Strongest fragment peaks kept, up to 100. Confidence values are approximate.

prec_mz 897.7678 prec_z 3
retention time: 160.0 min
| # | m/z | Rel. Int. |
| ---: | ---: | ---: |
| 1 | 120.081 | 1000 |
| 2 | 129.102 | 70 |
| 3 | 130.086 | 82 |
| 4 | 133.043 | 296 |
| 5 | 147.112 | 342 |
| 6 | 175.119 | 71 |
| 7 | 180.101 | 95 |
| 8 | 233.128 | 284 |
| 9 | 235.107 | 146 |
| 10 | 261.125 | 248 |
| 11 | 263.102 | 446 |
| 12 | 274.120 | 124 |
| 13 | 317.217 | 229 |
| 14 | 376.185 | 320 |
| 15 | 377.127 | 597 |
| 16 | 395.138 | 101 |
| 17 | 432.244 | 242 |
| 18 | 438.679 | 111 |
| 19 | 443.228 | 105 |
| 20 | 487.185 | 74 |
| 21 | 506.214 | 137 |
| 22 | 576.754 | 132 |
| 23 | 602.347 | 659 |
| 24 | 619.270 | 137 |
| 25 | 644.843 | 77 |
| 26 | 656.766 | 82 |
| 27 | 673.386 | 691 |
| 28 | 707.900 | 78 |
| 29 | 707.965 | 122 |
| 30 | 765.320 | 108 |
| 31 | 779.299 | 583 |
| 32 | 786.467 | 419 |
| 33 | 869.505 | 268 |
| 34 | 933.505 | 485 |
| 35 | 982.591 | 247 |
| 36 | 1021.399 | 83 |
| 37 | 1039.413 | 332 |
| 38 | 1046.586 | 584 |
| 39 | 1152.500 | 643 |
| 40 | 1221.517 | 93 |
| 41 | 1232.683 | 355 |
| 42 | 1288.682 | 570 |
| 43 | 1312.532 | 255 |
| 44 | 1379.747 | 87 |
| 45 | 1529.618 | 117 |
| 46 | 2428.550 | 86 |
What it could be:
  FPDSTAC(+57.02)PYLC(+57.02)FSVLM(+15.99)LAGLDGIK 95%
Modified residues: carbamidomethylation on C7, carbamidomethylation on C11 and oxidation on M16; Order taken from the database: F1-A6, P8-Y9, S13-V14, G19-L20, G22-I23
Explained peaks: 120.081 immonium F, 129.102 y1-H2O, 130.086 y1-NH3, 133.043 immonium C(cam), 147.112 y1, 235.107 FS internal, 261.125 LM(+15.99) internal, 274.120 LC(+57.02) internal, 317.217 y3, 377.127 C(+57.02)FS-H2O internal, 395.138 C(+57.02)FS internal, 432.244 y4, 602.347 y6, 619.270 b6, 673.386 y7, 779.299 b7, 786.467 y8, 869.505 y9-CH4SO, 933.505 y9, 982.591 y10-CH4SO, 1021.399 b9-H2O, 1039.413 b9, 1046.586 y10, 1152.500 b10, 1232.683 y12, 1312.532 b11, 1379.747 y13

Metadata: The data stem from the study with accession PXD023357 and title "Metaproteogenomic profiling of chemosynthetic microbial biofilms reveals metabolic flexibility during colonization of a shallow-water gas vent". The sample: organism: microbial mat metagenome (Epsilon- and Gammaproteobacteria); material: filamentous microbial biofilm; setting: shallow-water marine gas vent, about 3 m depth; extract: total protein, Laemmli buffer and urea, in-gel trypsin digest; method: label-free nanoLC-MS/MS, C18, Q Exactive HF, data-dependent acquisition. The peptides result from digestion with trypsin.